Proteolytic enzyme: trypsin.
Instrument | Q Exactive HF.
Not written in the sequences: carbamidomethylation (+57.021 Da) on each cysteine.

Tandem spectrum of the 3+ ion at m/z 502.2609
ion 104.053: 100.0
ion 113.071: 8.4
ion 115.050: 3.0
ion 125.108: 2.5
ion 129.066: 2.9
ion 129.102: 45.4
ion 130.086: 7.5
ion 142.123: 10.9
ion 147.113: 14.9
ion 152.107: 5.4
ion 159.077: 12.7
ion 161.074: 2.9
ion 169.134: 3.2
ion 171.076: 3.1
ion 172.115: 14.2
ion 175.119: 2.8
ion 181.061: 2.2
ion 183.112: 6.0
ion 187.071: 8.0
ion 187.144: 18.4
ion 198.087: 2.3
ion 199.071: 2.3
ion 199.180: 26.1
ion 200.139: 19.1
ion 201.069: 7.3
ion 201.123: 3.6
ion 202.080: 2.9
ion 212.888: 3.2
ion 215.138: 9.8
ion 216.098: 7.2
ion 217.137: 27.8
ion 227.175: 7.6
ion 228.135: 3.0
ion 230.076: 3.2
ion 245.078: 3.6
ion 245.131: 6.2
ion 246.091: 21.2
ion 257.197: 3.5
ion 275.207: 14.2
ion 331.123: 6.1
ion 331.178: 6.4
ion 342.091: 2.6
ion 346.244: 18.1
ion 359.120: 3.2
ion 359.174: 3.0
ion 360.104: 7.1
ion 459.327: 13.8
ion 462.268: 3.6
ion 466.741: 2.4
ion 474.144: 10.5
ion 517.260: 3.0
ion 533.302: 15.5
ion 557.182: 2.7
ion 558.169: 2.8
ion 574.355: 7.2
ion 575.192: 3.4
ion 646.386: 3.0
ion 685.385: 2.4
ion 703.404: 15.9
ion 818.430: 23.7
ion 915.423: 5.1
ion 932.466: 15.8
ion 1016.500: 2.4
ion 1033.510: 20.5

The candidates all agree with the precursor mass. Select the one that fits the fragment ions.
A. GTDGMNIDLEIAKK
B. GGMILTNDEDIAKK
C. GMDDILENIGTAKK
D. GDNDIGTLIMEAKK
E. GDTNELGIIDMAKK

GGMILTNDEDIAKK, choice B. Matched fragment ions of the b and y series: 6 for A, 14 for B, 3 for C, 3 for D and 3 for E.

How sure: confident
Peak assignments: 104.05 imm(M); 115.05 b2+; 129.10 y1-H2O+; 130.09 y1-NH3+; 147.11 y1+; 187.14 int. LT-CO; 198.09 int. TN-H2O; 199.18 int. IL-CO; 200.14 int. AK; 202.08 int. ND-CO; 215.14 int. LT; 216.10 int. TN; 217.14 int. MI-CO; 227.18 int. IL; 230.08 int. ND; 245.08 int. DE; 245.13 int. MI; 246.09 b3+; 257.20 y2-H2O+; 275.21 y2+; 331.12 int. TND; 331.18 a4+; 342.09 int. DED-H2O; 346.24 y3+; 359.12 int. NDE; 359.17 b4+; 360.10 int. DED; 459.33 y4+; 466.74 y8++; 474.14 int. NDED; 517.26 y9++; 574.36 y5+; 685.39 y6-H2O+; 703.40 y6+; 818.43 y7+; 932.47 y8+; 1016.50 y9-NH3+; 1033.51 y9+